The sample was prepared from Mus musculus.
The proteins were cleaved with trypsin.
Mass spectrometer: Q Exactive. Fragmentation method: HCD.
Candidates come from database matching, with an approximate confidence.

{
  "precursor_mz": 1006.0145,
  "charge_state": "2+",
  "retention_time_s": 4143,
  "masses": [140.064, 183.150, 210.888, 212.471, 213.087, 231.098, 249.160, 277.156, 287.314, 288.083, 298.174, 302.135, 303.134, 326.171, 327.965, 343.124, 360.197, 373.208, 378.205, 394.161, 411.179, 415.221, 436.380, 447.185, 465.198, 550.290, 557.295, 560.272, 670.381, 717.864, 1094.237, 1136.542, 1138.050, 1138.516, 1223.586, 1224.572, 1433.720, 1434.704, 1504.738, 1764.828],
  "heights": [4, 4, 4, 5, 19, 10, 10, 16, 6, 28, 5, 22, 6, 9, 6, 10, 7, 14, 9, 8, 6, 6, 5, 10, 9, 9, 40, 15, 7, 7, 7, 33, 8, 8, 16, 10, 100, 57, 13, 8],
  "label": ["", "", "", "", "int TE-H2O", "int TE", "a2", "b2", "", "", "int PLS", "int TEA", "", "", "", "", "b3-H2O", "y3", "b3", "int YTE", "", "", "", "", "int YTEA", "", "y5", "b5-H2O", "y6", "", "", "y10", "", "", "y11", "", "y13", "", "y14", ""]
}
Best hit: LYTEAPLSSESYLPSPEK (prob. 0.90)
Elemental formula: C91H139N19O32
Calculated monoisotopic mass: 2009.9834 Da
Bond coverage: 9 of 17
Precursor neutral mass: 2010.014 Da